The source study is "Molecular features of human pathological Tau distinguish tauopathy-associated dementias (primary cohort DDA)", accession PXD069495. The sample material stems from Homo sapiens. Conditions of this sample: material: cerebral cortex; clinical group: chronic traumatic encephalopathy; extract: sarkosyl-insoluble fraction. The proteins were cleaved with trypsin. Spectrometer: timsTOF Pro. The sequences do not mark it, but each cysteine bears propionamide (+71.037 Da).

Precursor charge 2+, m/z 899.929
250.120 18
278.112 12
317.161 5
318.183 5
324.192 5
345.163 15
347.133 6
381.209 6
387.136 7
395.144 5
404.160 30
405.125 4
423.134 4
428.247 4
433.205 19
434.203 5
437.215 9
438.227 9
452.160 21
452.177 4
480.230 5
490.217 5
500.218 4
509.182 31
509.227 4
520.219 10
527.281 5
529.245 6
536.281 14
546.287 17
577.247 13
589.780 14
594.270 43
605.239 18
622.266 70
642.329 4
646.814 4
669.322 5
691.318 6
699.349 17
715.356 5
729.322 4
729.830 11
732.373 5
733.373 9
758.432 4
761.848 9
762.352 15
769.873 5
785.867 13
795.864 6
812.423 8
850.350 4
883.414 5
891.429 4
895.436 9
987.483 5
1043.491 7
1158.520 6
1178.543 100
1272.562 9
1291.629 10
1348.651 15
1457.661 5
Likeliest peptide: EVLGGANDGCLYVFDR [99%]
Modifications: only the fixed ones
Theoretical neutral mass: 1797.8356 Da
Bond coverage: 9 of 15
Protein's organism: Homo sapiens
Observed mass: 1797.843 Da
Assigned peaks: b3-H2O+ = 324.192, b4-H2O+ = 381.209, y3+ = 437.215, b5-H2O+ = 438.227, b6+ = 527.281, y4+ = 536.281, y5+ = 699.349, y13++ = 729.322, y14++ = 785.867, y6+ = 812.423, y8+ = 1043.491, y9+ = 1158.520, y10+ = 1272.562, y13+ = 1457.661
Probable co-eluting peptide: NYCGLPGEYWLGNDK [z=2] - b2+ = 278.112, y4+ = 433.205, b3+ = 452.160, b4+ = 509.182, y5+ = 546.287, b5+ = 622.266, y10+ = 1178.543, y11+ = 1291.629, y12+ = 1348.651